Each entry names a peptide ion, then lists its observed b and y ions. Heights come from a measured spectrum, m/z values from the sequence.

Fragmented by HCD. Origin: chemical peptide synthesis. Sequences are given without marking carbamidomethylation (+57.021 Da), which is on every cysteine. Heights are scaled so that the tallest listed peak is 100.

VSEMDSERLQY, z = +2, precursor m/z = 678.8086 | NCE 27
182.081	16	y1
187.108	30	b2
310.140	9	y2
316.150	25	b3
423.224	3	y3
447.191	6	b4
467.700	3	b8(2+)
521.237	3	y8(2+)
524.242	4	b9(2+)
562.218	4	b5
579.325	13	y4
585.758	2	y9(2+)
588.272	8	b10(2+)
629.274	3	y10(2+)
708.367	14	y5
795.400	52	y6
910.427	100	y7
934.393	15	b8
1041.467	82	y8
1047.478	25	b9
1170.510	51	y9
1175.536	11	b10
1257.542	54	y10

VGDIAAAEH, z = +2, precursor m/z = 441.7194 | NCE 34
156.077	86	y1
157.097	32	b2
272.124	100	b3
285.119	32	y2
356.156	36	y3
427.194	42	y4
498.231	62	y5
611.315	20	y6
726.342	21	y7
783.363	53	y8

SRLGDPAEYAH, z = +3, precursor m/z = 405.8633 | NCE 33
156.077	88	y1
227.114	34	y2
244.140	6	b2
313.666	9	b6(2+)
344.158	5	y6(2+)
349.185	1	b7(2+)
357.224	2	b3
390.177	10	y3
414.246	10	b4
519.220	13	y4
529.273	100	b5
590.257	10	y5
626.326	10	b6
687.310	1	y6
697.363	5	b7

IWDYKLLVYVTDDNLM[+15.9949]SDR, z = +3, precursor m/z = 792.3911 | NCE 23
175.119	5	y1
290.146	3	y2
300.171	24	b2
377.178	19	y3
415.198	8	b3
491.201	5	y8(2+)
516.300	5	b8(2+)
524.213	24	y4
541.725	24	y9(2+)
591.259	14	y10(2+)
597.832	32	b9(2+)
637.297	11	y5
647.366	14	b10(2+)
672.790	14	y11(2+)
697.890	14	b11(2+)
751.340	14	y6
755.403	5	b12(2+)
778.867	3	y13(2+)
819.440	8	b6
866.367	24	y7
899.456	3	y15(2+)
926.480	5	b15(2+)
932.524	14	b7
980.988	5	y16(2+)
981.394	46	y8
999.998	3	b16(2+)
1031.592	43	b8
1038.501	32	y17(2+)
1082.442	100	y9
1131.541	8	y18(2+)
1181.510	19	y10
1194.656	41	b9
1293.724	16	b10
1344.574	11	y11

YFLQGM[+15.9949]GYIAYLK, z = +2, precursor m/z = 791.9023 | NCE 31
147.113	14	y1
260.197	17	y2
311.139	100	b2
423.260	16	y3
424.223	17	b3
494.297	26	y4
552.282	3	b4
580.294	6	y10(2+)
607.381	14	y5
636.836	12	y11(2+)
710.371	2	y12(2+)
770.445	5	y6
827.466	22	y7
974.502	9	y8
976.423	3	b8
1031.523	72	y9
1159.582	24	y10
1272.666	19	y11
1419.734	1	y12

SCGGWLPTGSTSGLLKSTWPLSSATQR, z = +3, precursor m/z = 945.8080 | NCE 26
159.092	3	imm. W
175.119	2	y1
248.070	4	b2
305.091	1	b3
362.113	3	b4
430.235	1	y8(2+)
548.192	10	b5
649.326	2	y6
661.276	13	b6
762.410	1	y7
859.463	16	y8
916.997	2	y17(2+)
960.513	2	y18(2+)
989.024	5	y19(2+)
1039.547	4	y20(2+)
1045.542	4	y9
1088.074	100	y21(2+)
1144.616	23	y22(2+)
1146.590	2	y10
1233.622	7	y11
1237.656	4	y23(2+)
1266.166	2	y24(2+)
1294.677	8	y25(2+)
1361.717	2	y12
1474.801	2	y13